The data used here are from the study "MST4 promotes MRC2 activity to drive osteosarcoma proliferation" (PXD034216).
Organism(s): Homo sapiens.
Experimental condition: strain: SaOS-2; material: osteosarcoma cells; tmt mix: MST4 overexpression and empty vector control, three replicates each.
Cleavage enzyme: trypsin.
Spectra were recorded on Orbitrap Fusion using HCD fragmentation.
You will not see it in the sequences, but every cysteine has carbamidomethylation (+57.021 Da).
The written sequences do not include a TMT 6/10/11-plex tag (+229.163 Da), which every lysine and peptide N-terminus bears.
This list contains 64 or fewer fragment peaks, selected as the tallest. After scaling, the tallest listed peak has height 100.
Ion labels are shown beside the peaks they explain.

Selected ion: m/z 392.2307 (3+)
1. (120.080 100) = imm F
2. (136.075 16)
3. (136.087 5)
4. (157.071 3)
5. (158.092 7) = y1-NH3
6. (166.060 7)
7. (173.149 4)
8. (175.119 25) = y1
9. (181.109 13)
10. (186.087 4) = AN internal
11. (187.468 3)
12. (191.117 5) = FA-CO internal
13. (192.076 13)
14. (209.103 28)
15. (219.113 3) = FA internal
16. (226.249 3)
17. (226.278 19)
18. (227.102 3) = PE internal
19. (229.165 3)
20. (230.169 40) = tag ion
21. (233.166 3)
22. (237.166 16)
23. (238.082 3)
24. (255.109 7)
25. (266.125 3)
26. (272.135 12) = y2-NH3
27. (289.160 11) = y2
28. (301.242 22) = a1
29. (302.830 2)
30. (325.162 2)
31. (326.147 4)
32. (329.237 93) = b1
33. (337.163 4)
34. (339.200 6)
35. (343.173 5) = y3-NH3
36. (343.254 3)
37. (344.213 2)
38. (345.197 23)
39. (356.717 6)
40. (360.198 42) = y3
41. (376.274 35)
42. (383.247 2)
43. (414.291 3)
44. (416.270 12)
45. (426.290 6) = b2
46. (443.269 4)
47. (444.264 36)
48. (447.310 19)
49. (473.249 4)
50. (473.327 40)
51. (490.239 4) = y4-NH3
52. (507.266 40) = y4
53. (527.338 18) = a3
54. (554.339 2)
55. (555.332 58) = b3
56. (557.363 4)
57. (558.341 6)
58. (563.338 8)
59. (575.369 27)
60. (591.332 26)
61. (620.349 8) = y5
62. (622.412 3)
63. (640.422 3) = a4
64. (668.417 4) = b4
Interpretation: VPELFANR
Match probability: 0.99
Modified residues: only the fixed ones; Formula: C51[13C]4H88N13[15N]O14; Theoretical neutral mass: 1173.6709 Da; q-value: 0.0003; From protein: Regulator of chromosome condensation (RCC1, P18754); Protein positions: 207-214; Organism: Homo sapiens; Measured neutral mass: 1173.670 Da